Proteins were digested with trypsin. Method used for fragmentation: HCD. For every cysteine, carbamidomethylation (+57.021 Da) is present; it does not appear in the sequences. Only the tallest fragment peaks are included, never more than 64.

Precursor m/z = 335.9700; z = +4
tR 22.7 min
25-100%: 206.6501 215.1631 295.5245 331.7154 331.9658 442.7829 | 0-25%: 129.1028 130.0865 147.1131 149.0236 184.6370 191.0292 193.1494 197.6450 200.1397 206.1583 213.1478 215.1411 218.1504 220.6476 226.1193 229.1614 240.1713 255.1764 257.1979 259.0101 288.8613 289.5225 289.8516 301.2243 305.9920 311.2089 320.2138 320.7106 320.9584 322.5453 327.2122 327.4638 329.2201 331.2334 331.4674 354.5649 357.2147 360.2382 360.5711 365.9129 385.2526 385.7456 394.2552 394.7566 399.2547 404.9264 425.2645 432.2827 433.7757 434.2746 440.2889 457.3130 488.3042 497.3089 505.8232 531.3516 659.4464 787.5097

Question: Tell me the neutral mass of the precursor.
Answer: Applying (m/z − 1.00728) × 4 yields 1339.851 Da.

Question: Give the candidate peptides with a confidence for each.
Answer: {"KKTVPQKVTIAK": "99%"}

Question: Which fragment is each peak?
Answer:
b2++ 129.1028
y1-NH3 130.0865
y1 147.1131
y2-H2O 200.1397
int(TI) 215.1411
y2 218.1504
b4-NH3++ 220.6476
int(PQ) 226.1193
b4++ 229.1614
b2-NH3 240.1713
b2 257.1979
y8+++ 295.5245
int(KTV-H2O) 311.2089
int(KTV) 329.2201
y3 331.2334
precursor-H2O++++ 331.4674
precursor-NH3++++ 331.7154
precursor-NH3++++ M+1 331.9658
y7-H2O++ 385.2526
y7-NH3++ 385.7456
y7++ 394.2552
y11+++ 404.9264
y4 432.2827
y8-H2O++ 433.7757
b4-NH3 440.2889
y8++ 442.7829
b4 457.3130
b9-NH3++ 497.3089
b9++ 505.8232
y5 531.3516
y6 659.4464
y7 787.5097

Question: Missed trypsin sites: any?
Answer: It contains 3, located after K1, K2 and K7.

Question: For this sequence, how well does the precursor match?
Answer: Since the calculated m/z is 335.9711, the error works out to -3.1 ppm.

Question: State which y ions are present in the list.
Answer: y1, y2, y3, y4, y5, y6, y7, y8 and y11.